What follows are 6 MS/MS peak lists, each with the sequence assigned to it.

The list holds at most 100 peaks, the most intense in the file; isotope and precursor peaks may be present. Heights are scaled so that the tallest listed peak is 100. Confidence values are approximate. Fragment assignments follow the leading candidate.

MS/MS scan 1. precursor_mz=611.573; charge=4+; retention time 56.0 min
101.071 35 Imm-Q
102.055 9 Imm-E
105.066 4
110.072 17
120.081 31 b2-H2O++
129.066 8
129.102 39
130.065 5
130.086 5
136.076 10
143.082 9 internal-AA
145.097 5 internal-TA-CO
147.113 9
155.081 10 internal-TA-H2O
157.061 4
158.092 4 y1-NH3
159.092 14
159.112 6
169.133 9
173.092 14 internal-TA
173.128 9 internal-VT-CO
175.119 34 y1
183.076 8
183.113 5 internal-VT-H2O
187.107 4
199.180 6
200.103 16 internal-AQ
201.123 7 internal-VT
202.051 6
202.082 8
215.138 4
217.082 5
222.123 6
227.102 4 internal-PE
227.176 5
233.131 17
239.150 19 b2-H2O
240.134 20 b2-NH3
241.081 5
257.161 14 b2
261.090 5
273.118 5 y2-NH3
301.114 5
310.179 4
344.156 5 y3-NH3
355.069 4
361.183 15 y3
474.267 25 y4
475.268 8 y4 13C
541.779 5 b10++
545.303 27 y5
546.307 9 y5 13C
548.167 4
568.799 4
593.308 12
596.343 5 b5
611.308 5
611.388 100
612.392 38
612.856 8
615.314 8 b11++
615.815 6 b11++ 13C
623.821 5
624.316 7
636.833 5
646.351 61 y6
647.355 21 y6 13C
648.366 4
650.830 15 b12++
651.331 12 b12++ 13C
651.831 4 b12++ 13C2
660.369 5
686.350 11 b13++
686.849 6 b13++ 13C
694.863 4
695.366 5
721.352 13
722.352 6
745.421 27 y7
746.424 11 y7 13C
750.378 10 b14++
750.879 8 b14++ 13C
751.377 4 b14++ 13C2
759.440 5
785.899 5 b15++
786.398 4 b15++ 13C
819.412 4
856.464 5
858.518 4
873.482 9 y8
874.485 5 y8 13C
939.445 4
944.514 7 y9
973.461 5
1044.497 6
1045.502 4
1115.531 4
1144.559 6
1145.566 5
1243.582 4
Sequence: KQPELGKDDAFAAQAQVTAIADR 99%
Modified residues: none
Matched intensity: 54%
Bonds covered: 14 of 22

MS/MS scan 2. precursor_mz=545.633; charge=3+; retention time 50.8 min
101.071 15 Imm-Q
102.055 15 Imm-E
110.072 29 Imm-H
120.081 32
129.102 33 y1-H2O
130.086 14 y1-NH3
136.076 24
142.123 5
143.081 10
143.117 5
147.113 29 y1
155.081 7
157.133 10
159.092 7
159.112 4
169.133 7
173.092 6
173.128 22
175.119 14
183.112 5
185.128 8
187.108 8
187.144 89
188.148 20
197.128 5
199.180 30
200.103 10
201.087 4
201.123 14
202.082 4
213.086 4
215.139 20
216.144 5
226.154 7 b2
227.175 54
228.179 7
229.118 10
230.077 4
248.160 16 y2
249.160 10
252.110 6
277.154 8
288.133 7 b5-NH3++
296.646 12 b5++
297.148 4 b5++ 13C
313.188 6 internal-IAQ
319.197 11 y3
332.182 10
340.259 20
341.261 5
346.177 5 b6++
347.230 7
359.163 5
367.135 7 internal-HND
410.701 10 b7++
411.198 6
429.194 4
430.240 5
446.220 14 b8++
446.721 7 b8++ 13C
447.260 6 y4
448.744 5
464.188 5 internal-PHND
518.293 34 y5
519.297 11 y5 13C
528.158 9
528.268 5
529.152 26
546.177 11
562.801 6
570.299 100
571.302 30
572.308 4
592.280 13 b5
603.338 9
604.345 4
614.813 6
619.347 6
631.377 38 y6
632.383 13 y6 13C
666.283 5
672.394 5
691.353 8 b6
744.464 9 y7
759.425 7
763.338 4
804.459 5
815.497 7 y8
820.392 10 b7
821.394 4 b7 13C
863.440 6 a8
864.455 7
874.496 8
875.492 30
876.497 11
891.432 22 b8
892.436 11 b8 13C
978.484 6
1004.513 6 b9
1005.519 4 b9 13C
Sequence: KPHNDVEAIIAQATK 99%
Modified residues: none
Matched intensity: 35%
Bonds covered: 11 of 14

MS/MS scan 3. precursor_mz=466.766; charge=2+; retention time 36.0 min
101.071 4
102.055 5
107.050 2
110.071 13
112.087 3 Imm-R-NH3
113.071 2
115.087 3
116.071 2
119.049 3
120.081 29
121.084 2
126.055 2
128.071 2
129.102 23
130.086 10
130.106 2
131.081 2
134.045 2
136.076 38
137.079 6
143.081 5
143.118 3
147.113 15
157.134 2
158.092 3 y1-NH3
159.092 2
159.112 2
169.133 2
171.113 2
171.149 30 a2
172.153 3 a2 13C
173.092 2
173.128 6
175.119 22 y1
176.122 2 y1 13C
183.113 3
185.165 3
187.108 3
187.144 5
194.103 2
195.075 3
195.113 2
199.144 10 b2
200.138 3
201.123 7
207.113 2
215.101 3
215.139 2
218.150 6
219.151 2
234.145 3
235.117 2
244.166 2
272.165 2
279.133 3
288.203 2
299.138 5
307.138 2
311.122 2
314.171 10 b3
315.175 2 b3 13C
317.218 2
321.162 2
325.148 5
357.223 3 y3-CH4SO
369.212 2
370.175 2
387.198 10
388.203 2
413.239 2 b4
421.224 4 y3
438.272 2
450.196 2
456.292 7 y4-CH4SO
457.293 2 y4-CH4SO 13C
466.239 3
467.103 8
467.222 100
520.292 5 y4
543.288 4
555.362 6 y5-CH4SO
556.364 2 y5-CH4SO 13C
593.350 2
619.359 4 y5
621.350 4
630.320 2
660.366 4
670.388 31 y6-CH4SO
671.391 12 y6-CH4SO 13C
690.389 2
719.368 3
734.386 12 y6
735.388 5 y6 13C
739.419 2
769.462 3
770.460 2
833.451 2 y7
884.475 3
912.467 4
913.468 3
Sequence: VVDVVVM[+15.9949]R 99%
Modified residues: oxidation on M7
Matched intensity: 29%
Bonds covered: 6 of 7

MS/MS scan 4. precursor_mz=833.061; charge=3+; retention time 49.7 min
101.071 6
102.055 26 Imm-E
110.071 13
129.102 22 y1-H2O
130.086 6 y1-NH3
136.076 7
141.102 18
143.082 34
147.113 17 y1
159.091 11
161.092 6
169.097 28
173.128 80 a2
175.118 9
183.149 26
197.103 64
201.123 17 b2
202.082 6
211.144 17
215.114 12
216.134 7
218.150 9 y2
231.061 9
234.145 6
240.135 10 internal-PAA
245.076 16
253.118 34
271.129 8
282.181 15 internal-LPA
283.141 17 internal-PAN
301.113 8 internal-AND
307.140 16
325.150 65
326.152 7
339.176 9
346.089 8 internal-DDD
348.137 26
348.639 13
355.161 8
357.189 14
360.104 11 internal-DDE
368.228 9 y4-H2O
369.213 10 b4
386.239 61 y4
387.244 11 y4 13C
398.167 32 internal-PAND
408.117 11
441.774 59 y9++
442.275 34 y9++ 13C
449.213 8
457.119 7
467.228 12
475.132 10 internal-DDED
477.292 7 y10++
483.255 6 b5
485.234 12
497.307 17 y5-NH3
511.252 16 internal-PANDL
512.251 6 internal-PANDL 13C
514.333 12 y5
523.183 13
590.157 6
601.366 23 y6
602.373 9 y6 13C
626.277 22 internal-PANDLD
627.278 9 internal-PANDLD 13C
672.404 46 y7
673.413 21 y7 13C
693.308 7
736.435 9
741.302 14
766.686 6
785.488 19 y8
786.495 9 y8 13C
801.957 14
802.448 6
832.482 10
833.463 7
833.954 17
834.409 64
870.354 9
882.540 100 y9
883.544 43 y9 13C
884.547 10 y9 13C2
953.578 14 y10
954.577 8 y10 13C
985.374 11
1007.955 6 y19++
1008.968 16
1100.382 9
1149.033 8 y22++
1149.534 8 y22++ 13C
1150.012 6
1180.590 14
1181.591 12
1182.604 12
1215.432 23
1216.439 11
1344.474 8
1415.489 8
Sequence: SLPANDLDDEDDDEAPLASKPAAK 99%
Modified residues: none
Matched intensity: 51%
Bonds covered: 12 of 23

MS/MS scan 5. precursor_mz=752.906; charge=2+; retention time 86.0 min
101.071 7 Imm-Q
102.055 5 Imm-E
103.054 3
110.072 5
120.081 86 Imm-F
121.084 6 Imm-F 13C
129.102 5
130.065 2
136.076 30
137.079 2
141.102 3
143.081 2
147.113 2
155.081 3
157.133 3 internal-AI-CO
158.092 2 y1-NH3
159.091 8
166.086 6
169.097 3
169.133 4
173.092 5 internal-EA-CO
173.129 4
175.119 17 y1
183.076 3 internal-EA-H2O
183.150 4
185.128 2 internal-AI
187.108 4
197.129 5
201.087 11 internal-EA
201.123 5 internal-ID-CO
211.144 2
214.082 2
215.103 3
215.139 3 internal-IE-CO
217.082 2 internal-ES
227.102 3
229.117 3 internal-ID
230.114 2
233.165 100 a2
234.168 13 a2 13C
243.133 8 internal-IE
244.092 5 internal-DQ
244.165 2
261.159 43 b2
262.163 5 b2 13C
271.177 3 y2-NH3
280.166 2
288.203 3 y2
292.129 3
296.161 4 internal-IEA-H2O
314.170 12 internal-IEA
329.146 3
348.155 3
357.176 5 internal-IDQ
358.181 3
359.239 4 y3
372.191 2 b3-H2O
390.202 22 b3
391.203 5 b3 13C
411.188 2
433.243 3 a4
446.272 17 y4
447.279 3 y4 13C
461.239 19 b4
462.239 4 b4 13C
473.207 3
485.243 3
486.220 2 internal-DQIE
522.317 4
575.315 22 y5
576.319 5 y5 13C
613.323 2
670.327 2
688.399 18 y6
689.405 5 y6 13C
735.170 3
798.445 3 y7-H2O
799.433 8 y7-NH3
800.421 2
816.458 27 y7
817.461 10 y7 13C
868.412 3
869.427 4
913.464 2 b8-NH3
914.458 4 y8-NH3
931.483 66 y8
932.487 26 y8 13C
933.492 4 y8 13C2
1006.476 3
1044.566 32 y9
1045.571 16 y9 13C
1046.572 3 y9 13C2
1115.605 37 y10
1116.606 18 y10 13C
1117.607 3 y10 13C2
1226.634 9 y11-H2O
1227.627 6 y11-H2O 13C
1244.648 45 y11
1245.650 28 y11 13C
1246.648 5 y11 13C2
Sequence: FIEAIDQIESALR 99%
Modified residues: none
Matched intensity: 85%
Bonds covered: 11 of 12

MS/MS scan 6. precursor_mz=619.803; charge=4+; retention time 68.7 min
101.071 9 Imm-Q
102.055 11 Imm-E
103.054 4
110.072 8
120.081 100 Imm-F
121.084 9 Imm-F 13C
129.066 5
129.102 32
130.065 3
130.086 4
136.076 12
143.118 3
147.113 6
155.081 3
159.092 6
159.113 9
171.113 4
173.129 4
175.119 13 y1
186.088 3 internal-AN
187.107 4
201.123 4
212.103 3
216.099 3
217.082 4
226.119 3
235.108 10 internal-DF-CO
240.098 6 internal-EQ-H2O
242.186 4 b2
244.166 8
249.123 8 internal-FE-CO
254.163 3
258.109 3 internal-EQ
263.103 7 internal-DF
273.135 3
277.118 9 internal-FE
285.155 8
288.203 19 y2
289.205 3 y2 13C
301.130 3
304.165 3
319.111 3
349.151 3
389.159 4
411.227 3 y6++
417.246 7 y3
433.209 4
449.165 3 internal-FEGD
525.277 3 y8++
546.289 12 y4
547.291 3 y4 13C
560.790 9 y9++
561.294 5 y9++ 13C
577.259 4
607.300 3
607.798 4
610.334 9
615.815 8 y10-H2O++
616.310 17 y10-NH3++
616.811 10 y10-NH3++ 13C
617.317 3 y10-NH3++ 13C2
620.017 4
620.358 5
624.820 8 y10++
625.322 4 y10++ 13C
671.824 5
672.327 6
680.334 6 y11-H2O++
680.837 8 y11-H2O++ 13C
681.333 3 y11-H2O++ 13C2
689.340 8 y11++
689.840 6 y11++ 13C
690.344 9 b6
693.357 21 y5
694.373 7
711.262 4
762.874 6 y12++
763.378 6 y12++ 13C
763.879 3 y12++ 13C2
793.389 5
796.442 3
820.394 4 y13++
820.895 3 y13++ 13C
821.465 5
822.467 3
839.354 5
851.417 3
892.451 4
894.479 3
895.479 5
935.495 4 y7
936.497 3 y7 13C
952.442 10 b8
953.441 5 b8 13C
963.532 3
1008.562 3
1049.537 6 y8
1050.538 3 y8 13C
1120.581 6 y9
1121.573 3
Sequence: IKFEGDFDFEQANNKFEELR 99%
Modified residues: none
Matched intensity: 62%
Bonds covered: 15 of 19

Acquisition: The specimen is from Drosophila melanogaster. Enzyme: trypsin. Fragment spectra were generated by HCD and measured on Q Exactive.